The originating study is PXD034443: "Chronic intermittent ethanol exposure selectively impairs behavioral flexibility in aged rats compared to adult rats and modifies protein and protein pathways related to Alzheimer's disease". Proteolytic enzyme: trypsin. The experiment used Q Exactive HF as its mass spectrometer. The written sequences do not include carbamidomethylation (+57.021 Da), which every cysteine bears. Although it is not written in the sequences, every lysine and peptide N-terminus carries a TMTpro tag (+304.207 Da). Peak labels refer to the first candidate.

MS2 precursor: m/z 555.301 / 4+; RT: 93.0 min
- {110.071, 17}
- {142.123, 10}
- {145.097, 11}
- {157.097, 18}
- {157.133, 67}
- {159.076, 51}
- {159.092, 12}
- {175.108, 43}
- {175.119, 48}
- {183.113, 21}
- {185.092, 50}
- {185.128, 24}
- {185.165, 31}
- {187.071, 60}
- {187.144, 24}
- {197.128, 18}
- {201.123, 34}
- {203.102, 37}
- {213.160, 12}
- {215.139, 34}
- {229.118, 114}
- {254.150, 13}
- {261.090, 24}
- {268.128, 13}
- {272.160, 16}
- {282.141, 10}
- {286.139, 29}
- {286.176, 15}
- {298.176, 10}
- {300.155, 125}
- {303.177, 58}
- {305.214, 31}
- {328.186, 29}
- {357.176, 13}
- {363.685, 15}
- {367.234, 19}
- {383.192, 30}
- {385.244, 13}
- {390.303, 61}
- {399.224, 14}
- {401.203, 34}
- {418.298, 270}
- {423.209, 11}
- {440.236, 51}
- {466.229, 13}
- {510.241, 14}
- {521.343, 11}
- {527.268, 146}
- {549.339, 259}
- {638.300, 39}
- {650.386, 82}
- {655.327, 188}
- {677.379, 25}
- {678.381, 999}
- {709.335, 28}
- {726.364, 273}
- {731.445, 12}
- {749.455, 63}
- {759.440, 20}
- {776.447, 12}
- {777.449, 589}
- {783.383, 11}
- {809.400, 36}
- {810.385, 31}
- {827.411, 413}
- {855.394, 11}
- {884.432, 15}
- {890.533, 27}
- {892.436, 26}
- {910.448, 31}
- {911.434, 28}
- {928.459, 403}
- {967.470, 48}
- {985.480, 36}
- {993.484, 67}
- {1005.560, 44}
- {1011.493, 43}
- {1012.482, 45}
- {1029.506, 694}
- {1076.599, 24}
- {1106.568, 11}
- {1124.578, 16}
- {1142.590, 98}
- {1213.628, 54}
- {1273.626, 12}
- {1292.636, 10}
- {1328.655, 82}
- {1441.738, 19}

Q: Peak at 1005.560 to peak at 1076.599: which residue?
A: Observed difference: 71.039. Matching residue: alanine (A). Residue mass: 71.037.

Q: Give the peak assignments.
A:
immonium H	110.071
int. AI-CO	157.133
int. DA-CO	159.076
int. TT-CO	175.108
y1	175.119
int. TT-H2O	185.092
int. AI	185.128
int. VI-CO	185.165
int. DA	187.071
int. IT-CO	187.144
int. IT-H2O	197.128
int. EV-CO	201.123
int. TT	203.102
int. VI	213.160
int. IT	215.139
int. EV	229.118
int. ME	261.090
int. AIT	286.176
int. IDA	300.155
y2	303.177
cleaved tag	305.214
int. VID	328.186
y6++	363.685
a1	390.303
int. VIDA	399.224
int. DAIT	401.203
b1	418.298
y3-NH3	423.209
y3	440.236
y4-NH3	510.241
a2	521.343
y4	527.268
b2	549.339
y5-NH3	638.300
a3	650.386
y5	655.327
b3	678.381
y6-NH3	709.335
y6	726.364
a4	749.455
b4-H2O	759.440
b4	777.449
y7-H2O	809.400
y7-NH3	810.385
y7	827.411
b5	890.533
y16-NH3++	892.436
y8-H2O	910.448
y8-NH3	911.434
y8	928.459
b6	1005.560
y9-H2O	1011.493
y9-NH3	1012.482
y9	1029.506
b7	1076.599
y10-H2O	1124.578
y10	1142.590
y11	1213.628
y12	1328.655
y13	1441.738

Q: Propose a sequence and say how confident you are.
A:
1. IMEVIDAITTTAQSHQR (prob. 99%)

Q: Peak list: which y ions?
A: y1, y2, y3, y4, y5, y6, y7, y8, y9, y10, y11, y12 and y13.

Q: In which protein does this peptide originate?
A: ATP-dependent 6-phosphofructokinase, liver type (Pfkl, P30835), residues 185 to 201.